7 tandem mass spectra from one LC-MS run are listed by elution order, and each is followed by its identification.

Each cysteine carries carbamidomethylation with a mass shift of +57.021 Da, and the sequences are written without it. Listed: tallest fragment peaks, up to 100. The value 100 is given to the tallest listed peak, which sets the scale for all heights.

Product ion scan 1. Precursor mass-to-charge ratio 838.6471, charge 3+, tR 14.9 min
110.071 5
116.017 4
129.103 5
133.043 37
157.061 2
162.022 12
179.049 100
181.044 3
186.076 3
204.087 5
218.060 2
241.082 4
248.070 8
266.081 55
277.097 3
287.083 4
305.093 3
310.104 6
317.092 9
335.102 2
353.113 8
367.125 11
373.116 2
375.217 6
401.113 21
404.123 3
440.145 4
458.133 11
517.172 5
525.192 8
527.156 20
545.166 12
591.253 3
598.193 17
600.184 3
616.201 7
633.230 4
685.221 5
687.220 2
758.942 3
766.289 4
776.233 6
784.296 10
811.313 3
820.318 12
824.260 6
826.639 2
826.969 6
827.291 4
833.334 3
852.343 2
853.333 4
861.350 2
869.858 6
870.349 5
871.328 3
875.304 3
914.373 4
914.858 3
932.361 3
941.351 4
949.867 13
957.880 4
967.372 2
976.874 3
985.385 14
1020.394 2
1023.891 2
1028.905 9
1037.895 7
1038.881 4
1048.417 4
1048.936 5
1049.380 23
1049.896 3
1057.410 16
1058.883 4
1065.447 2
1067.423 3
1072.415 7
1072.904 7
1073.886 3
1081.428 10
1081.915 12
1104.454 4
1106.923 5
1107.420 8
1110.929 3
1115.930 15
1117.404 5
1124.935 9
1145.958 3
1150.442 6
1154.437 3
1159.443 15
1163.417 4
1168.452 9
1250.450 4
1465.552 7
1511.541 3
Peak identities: 110.071: imm(H), 133.043: imm(C(cam)), 179.049: y1, 218.060: internal CG, 241.082: b2, 248.070: y2-18, 266.081: y2, 287.083: internal CGS-18, 305.093: internal CGS, 335.102: y3-18, 353.113: y3, 373.116: a3, 401.113: b3, 440.145: y4, 458.133: b4, 517.172: a5, 525.192: y9^2+, 527.156: b5-18, 545.166: b5, 598.193: b6-18, 600.184: y5, 616.201: b6, 776.233: b7, 811.313: y14-18^2+, 820.318: y14^2+, 824.260: y7, 861.350: y15-17^2+, 869.858: y15^2+, 875.304: b8, 914.373: b16^2+, 941.351: y16-17^2+, 949.867: y16^2+, 957.880: b17^2+, 976.874: y17-17^2+, 985.385: y17^2+, 1020.394: y18-17^2+, 1028.905: y18^2+, 1037.895: b18^2+, 1048.417: y19-18^2+, 1049.380: y9, 1057.410: y19^2+, 1072.415: b19-18^2+, 1072.904: b19-17^2+, 1104.454: b10, 1115.930: b20-18^2+, 1124.935: b20^2+, 1159.443: b21-18^2+, 1163.417: y10, 1168.452: b21^2+, 1250.450: y11, 1465.552: b13, 1511.541: y13
Best candidate: (-17.03)-QECGSACVKTCSNPQHSCSSSC - firm, 99%
Modifications: cyclisation to pyroglutamate on the N-terminus
Theoretical neutral mass: 2512.9134 Da
Backbone bonds with an ion: 19 of 21
Protein's organism: Homo sapiens

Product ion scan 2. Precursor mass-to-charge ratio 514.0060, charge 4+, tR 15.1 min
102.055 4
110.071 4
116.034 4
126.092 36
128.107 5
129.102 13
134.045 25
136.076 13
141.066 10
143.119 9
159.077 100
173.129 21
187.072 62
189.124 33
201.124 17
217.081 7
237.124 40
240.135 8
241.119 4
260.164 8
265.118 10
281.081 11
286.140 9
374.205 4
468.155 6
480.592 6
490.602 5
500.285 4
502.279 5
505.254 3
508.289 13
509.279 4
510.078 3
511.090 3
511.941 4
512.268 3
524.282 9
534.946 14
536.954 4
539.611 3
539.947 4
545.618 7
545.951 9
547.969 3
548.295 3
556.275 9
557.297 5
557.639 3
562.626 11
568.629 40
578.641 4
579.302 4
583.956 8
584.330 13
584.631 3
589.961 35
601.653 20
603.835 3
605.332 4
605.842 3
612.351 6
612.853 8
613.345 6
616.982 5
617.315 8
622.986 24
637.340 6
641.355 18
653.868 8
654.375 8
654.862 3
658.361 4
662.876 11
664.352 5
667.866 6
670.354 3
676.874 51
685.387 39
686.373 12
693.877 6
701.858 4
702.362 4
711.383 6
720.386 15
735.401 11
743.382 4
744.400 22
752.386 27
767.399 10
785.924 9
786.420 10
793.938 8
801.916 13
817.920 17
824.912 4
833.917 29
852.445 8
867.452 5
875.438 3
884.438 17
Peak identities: 102.055: imm(E), 110.071: imm(H), 116.034: y1-18, 134.045: y1, 136.076: imm(Y), 159.077: a2, 187.072: b2, 217.081: y2-64, 281.081: y2, 286.140: b3, 524.282: y9-18^2+, 556.275: y14^3+, 589.961: y15^3+, 622.986: y16^3+, 637.340: y11^2+, 701.858: y12^2+, 702.362: y12^2+ isotope, 720.386: y13-64^2+, 743.382: y13-18^2+, 752.386: y13^2+, 801.916: y14-64^2+, 824.912: y14-18^2+, 833.917: y14^2+, 852.445: y15-64^2+, 875.438: y15-18^2+, 884.438: y15^2+
Best candidate: DAVTYTEHAKRKTVTAM(+15.99)D - good, 90%
Modifications: oxidation on M17
Theoretical neutral mass: 2051.9946 Da
Backbone bonds with an ion: 8 of 17
Protein's organism: Homo sapiens

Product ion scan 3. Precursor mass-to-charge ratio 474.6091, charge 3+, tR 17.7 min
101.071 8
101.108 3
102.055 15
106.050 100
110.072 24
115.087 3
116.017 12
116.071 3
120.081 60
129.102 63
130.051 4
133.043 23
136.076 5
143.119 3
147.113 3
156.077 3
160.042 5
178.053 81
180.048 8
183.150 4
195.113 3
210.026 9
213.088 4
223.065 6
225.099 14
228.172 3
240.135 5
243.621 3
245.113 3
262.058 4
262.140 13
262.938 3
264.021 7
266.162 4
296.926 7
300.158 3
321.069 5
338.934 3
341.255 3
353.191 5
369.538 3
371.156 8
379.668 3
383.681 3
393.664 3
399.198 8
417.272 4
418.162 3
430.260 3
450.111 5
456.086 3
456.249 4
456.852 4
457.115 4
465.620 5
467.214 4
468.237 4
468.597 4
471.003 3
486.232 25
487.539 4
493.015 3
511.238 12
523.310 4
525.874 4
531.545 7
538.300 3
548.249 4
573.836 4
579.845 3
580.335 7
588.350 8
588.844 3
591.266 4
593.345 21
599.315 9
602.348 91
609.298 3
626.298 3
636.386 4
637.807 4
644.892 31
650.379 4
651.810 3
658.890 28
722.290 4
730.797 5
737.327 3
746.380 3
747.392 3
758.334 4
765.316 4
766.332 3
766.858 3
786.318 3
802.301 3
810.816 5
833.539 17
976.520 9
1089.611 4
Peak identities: 101.071: imm(Q), 101.108: a1, 106.050: y1, 110.072: imm(H), 228.172: b2, 341.255: b3, 371.156: internal PDTG, 417.272: b7^2+, 468.237: y9-18^2+, 523.310: b9^2+, 573.836: b10^2+, 593.345: b11-18^2+, 602.348: b11^2+, 650.379: b12-17^2+, 658.890: b12^2+, 833.539: b7
Best candidate: KVLKQVHPDTGIS - firm, 99%
Modifications: none
Theoretical neutral mass: 1420.8038 Da
Backbone bonds with an ion: 7 of 12

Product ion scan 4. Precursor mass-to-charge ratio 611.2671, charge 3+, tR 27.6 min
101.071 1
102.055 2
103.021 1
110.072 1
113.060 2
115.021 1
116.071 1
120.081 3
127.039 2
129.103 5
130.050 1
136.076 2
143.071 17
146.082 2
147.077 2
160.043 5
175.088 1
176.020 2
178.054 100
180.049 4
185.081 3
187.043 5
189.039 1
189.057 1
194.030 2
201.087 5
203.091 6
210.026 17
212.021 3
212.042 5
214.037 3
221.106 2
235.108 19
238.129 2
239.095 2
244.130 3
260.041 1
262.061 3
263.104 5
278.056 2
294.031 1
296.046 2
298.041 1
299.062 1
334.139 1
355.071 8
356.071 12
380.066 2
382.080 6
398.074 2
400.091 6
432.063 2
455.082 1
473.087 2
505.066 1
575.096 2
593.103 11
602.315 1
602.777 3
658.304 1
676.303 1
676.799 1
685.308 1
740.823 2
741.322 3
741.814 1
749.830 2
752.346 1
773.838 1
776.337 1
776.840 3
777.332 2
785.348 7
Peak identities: 101.071: imm(Q), 102.055: imm(E), 120.081: imm(F), 136.076: imm(Y), 201.087: y2-18, 235.108: a2, 263.104: b2, 334.139: b3, 676.303: y11-18^2+, 676.799: y11-17^2+, 685.308: y11^2+, 740.823: y12-18^2+, 741.322: y12-17^2+, 749.830: y12^2+, 776.337: y13-18^2+, 776.840: y13-17^2+, 785.348: y13^2+
Best candidate: DFAEDKDVCKNYQEA - good, 90%
Modifications: only the fixed ones
Theoretical neutral mass: 1830.7730 Da
Backbone bonds with an ion: 3 of 14
Protein's organism: Bos taurus

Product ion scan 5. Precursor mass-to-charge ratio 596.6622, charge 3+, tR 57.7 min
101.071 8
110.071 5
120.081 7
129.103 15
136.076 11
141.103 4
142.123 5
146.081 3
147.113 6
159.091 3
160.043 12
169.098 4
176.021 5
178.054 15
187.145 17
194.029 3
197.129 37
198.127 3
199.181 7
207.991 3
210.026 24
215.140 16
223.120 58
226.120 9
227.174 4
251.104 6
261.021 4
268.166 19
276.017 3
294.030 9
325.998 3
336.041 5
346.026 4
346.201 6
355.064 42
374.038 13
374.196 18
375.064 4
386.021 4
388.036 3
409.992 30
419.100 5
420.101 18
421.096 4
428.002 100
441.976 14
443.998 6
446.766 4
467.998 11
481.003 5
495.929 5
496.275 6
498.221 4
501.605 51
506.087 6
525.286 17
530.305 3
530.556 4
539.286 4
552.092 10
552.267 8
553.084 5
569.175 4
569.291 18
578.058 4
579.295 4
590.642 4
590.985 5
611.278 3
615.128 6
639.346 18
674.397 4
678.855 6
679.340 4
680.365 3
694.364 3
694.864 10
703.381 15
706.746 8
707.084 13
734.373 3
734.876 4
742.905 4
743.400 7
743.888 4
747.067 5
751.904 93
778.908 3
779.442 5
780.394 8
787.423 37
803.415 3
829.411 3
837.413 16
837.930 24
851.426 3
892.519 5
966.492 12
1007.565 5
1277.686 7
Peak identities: 101.071: imm(Q), 120.081: imm(F), 129.103: y1-18, 147.113: y1, 187.145: a2, 197.129: b2-18, 215.140: b2, 268.166: b3-18, 446.766: y7^2+, 501.605: y13^3+, 525.286: y14^3+, 590.985: parent-17^3+, 611.278: internal PQGNVD, 639.346: y11^2+, 680.365: y5, 694.364: y12-18^2+, 694.864: y12-17^2+, 703.381: y12^2+, 742.905: y13-18^2+, 743.400: y13-17^2+, 751.904: y13^2+, 778.908: y14-17^2+, 779.442: y6, 787.423: y14^2+, 892.519: y7, 1007.565: y8, 1277.686: y11
Best candidate: LTAPQGNVDLVRFTEK - firm, 99%
Modifications: none
Theoretical neutral mass: 1786.9577 Da
Backbone bonds with an ion: 9 of 15
Protein's organism: Homo sapiens

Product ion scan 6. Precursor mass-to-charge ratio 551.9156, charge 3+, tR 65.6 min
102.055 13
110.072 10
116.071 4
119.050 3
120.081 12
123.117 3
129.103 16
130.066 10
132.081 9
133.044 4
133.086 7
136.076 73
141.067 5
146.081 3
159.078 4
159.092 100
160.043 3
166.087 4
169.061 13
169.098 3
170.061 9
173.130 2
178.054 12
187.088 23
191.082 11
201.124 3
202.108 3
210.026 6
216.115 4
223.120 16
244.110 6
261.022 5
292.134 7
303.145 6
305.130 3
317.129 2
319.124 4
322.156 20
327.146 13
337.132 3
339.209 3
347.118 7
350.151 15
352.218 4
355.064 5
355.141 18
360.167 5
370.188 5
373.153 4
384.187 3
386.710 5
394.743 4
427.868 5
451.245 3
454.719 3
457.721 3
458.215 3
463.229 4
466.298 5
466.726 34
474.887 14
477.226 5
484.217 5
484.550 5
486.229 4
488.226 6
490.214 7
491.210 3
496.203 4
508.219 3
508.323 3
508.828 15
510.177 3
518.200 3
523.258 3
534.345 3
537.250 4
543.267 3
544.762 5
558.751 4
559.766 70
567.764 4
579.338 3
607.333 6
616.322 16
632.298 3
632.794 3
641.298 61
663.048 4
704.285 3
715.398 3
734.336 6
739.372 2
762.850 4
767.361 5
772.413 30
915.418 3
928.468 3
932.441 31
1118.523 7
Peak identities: 102.055: a1, 110.072: imm(H), 120.081: imm(F), 133.044: imm(C(cam)), 136.076: imm(Y), 159.078: a2, 159.092: imm(W), 166.087: y1, 169.061: b2-18, 216.115: internal GW-28, 244.110: internal GW, 303.145: y2, 317.129: internal CGV, 319.124: internal WC-28, 322.156: internal WY-28, 347.118: internal WC, 350.151: internal WY, 355.141: b3-18, 360.167: y3, 373.153: b3, 386.710: y7^2+, 427.868: y10^3+, 451.245: internal KQGH, 458.215: y8-17^2+, 466.726: y8^2+, 488.226: y4, 518.200: b4-18, 559.766: y9^2+, 616.322: y5, 641.298: y10^2+, 704.285: b5-18, 715.398: y6, 734.336: y11^2+, 762.850: y12^2+, 772.413: y7, 915.418: y8-17, 932.441: y8, 1118.523: y9
Best candidate: EGWYWCGVKQGHF - firm, 99%
Modifications: only the fixed ones
Theoretical neutral mass: 1652.7194 Da
Backbone bonds with an ion: 12 of 12
Protein's organism: Homo sapiens

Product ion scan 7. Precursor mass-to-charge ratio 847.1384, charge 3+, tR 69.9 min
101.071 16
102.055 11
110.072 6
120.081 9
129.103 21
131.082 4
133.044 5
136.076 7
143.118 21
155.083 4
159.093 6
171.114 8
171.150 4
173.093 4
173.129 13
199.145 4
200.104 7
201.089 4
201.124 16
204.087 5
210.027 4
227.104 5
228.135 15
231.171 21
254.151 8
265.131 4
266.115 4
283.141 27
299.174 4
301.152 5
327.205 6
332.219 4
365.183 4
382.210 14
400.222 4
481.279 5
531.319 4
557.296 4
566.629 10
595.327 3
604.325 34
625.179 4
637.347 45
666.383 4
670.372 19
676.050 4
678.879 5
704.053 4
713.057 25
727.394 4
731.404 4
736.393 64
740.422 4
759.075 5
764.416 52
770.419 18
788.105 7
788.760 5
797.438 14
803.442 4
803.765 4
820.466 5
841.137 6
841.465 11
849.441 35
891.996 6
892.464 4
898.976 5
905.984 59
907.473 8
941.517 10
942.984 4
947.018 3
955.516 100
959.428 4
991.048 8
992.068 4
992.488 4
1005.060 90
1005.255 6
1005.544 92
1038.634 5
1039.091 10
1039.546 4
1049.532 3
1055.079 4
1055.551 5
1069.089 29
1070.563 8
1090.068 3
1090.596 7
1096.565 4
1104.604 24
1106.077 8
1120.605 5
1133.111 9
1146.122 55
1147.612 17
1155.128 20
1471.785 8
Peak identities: 101.071: imm(Q), 102.055: imm(E), 155.083: internal AT-18, 171.150: internal VV-28, 173.093: internal AT, 199.145: internal VV, 200.104: internal QA, 201.124: b3^2+, 227.104: internal PE, 228.135: internal VQ, 231.171: y2, 283.141: internal QAT-18, 299.174: internal VQA, 301.152: internal QAT, 327.205: internal VVQ, 332.219: y3, 400.222: internal VQAT, 531.319: y5, 666.383: internal PEIVVQ, 670.372: b11-17^2+, 678.879: b11^2+, 727.394: b12-18^2+, 736.393: b12^2+, 841.137: parent-18^3+, 841.465: parent-17^3+, 849.441: b14^2+, 905.984: b15^2+, 947.018: b16-17^2+, 955.516: b16^2+, 1005.060: b17^2+, 1069.089: b18^2+, 1104.604: b19^2+, 1146.122: b20-18^2+, 1155.128: b20^2+, 1471.785: b12
Best candidate: LRMVQSKRDIEDPEIVVQATVL - good, 90%
Modifications: none
Theoretical neutral mass: 2538.3840 Da
Backbone bonds with an ion: 10 of 21
Protein's organism: Homo sapiens

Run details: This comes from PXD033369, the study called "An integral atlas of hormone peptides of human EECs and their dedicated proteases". The biological source of the sample is Homo sapiens. Experimental condition: genotype: wild type. Protease digestion: not performed. The instrument in this experiment was Orbitrap Exploris 480.